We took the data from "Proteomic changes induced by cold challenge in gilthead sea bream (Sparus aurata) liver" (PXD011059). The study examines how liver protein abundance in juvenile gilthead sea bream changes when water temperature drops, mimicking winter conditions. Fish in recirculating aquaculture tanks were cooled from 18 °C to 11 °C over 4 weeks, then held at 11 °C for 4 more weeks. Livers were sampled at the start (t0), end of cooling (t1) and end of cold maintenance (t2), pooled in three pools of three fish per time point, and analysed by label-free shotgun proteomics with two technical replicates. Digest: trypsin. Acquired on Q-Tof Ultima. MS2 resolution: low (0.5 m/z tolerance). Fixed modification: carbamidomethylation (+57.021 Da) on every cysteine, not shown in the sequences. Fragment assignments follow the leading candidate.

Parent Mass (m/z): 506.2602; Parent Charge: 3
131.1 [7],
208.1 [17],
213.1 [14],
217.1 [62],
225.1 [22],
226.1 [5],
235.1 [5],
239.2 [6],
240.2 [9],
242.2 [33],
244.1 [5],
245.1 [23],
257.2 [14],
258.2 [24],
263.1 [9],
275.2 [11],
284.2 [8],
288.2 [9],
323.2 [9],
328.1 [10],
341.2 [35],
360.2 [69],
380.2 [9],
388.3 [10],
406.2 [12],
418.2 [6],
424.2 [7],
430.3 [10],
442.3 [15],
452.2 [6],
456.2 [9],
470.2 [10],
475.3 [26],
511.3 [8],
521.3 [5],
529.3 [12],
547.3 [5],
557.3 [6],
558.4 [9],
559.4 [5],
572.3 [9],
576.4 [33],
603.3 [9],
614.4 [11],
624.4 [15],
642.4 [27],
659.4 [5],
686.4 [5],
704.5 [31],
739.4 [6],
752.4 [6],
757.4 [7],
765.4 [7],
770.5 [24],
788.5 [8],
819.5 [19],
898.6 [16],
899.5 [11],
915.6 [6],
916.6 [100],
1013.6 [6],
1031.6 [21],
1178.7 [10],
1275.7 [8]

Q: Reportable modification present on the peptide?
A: No, none to report.

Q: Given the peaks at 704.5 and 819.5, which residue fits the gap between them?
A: The two peaks differ by 115.0; this matches aspartate (D), residue mass 115.0.

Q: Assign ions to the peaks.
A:
275.2	y2
388.3	y3
475.3	y4
576.4	y5
704.5	y6
819.5	y7
916.6	y8
1031.6	y9
1178.7	y10
1275.7	y11
242.2	b2
257.2	y2-H2O
258.2	y2-NH3
558.4	y5-H2O
898.6	y8-H2O
1013.6	y9-H2O
225.1	b2-NH3
899.5	y8-H2O isotope

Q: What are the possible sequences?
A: LQPFDPDKTSLQK (high, 99%)

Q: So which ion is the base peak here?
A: The peak at m/z 916.6 is the ion y8, which here means the last 8 residues (PDKTSLQK), charge 1+.

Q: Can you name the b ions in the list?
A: b2.